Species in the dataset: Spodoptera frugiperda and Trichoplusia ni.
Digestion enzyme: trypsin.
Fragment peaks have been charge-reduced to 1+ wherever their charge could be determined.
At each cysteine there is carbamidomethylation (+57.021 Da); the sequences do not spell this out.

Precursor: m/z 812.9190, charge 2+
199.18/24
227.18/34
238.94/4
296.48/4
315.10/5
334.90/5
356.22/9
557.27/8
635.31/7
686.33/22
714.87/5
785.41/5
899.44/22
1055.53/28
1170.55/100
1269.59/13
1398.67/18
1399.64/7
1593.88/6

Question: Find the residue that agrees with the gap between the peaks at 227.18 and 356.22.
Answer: The spacing comes out at 129.04. That corresponds to glutamate (E), residue mass 129.04.

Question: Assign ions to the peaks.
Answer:
557.27  y5
686.33  y6 +E
899.44  y8 +NV
1055.53  y10 +GV
1170.55  y11 +N[+0.9840]
1269.59  y12 +V
635.31  y12^2
1398.67  y13 +E
227.18  b2 +IL
356.22  b3 +E
199.18  a2

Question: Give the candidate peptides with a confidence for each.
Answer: ILEVN[+0.9840]GVNVEGSTHR [confident, 99%]

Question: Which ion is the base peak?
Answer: The peak at m/z 1170.55 belongs to y11, i.e. the last 11 residues (NGVNVEGSTHR), charge 1+.